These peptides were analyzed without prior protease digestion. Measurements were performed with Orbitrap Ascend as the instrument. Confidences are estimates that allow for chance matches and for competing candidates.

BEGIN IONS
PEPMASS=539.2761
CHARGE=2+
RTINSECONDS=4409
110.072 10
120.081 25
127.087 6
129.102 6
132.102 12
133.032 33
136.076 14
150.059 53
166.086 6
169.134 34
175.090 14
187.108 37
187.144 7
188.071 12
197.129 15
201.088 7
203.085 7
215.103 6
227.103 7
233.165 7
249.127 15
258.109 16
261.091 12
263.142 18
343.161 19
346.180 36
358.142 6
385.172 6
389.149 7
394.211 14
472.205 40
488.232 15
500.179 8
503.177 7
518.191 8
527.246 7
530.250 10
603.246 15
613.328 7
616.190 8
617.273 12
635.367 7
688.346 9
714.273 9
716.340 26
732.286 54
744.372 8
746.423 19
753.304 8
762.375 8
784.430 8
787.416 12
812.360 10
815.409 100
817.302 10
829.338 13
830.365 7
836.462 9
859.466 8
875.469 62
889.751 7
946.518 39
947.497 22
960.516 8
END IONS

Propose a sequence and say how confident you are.
MAEERVVML, 99%

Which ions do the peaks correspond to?
y1 132.102
a2 175.090
b2 203.085
y2 263.142
b5 617.273
a6 688.346
b6 716.340
y6 746.423
a7 787.416
b7 815.409
y7 875.469
Probably co-isolated: DVQEMEPVM, 2+, precursor 539.23. Ions: y1 150.059, b2 215.103, y2 249.127, b3 343.161, y3 346.180, b4 472.205, b5 603.246, b6 732.286, b7 829.338